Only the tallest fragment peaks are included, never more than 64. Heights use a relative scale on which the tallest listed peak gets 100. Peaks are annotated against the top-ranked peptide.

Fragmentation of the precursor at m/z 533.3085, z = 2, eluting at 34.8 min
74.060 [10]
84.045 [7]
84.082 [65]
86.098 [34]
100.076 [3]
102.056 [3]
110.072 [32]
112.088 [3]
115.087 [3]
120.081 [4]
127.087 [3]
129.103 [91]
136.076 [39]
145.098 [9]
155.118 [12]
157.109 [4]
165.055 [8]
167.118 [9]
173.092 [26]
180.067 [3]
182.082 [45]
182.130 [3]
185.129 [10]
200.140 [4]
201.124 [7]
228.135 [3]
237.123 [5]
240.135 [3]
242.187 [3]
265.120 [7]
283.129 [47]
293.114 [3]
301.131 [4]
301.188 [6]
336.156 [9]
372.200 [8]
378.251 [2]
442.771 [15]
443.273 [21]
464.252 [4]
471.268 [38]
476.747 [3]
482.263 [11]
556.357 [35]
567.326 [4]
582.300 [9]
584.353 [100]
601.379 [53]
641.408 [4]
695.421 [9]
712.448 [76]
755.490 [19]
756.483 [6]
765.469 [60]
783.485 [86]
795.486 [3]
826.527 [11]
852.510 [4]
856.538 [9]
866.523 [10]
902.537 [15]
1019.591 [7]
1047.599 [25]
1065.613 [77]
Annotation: 182.082 y1 +Y | 283.129 y2 +T | 482.263 y4 +KA | 372.200 b3 +RSQ | 471.268 b4 +V | 584.353 b5 +I | 712.448 b6 +K | 783.485 b7 +A | 442.771 b8 2+ +T | 265.120 y2-H2O | 336.156 y3-H2O | 464.252 y4-H2O | 567.326 b5-NH3 | 695.421 b6-NH3 | 765.469 b7-H2O | 866.523 b8-H2O | 443.273 a4 | 556.357 a5 | 755.490 a7 | 1065.613 precursor | 145.098 AT-CO internal | 173.092 AT internal | 200.140 KA internal | 228.135 QV internal | 242.187 IK internal | 301.188 KAT internal | 74.060 Imm-T | 84.045 Imm-Q-NH3 | 84.082 Imm-K-NH3 | 86.098 Imm-L/I | 112.088 Imm-R-NH3 | 136.076 Imm-Y
Candidate: RSQVIKATY (99%)
Chemical formula: C47H80N14O14 | Calculated monoisotopic mass: 1064.5978 Da | Organism: Homo sapiens | Observed mass: 1064.602 Da | Order taken from the database: R1-Q3

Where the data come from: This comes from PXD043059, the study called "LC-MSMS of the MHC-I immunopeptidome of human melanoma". The sample analysed here came from Homo sapiens. Experimental condition: extract: MHC class I immunoprecipitated peptides. The peptides under study were measured in the absence of a protease digestion step. The instrument used was orbitrap.